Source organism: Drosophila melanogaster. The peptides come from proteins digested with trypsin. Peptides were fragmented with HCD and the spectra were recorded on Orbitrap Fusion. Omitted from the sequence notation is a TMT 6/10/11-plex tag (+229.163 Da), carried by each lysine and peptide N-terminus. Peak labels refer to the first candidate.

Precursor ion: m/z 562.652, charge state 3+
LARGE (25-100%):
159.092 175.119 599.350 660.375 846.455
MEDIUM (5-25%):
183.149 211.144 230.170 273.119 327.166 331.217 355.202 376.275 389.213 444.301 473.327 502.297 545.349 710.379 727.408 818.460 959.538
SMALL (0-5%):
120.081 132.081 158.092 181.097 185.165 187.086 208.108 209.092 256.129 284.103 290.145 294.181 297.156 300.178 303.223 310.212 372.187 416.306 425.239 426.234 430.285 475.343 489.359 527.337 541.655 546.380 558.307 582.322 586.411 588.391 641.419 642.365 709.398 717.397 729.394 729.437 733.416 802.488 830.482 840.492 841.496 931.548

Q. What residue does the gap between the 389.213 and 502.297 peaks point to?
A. Gap: 113.084 | Match: leucine or isoleucine (L/I) | Residue mass: 113.084

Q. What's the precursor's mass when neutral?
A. Taking the proton mass 1.00728 off the m/z and then multiplying by 3 gives 1684.934 Da.

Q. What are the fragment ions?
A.
ion	m/z
y1+	175.119
y2+	290.145
y3+	389.213
y4+	502.297
y5+	599.350
y5++	300.178
y6+	727.408
y7+	840.492
b1+	331.217
b2+	444.301
b3+	545.349
b4+	660.375
b5+	846.455
b6+	959.538
y1-NH3+	158.092
y2-NH3+	273.119
y3-NH3+	372.187
y5-NH3+	582.322
y6-H2O+	709.398
y6-NH3+	710.379
y6-H2O++	355.202
b3-H2O+	527.337
b4-H2O+	642.365
a1+	303.223
a2+	416.306
a5+	818.460
a6+	931.548
internal PI-CO	183.149
internal PI	211.144
internal PIV	310.212
internal PIVD	425.239
Imm-W	159.092
cleaved tag	230.170

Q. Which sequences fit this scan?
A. TITDWLQPIVDR (confident)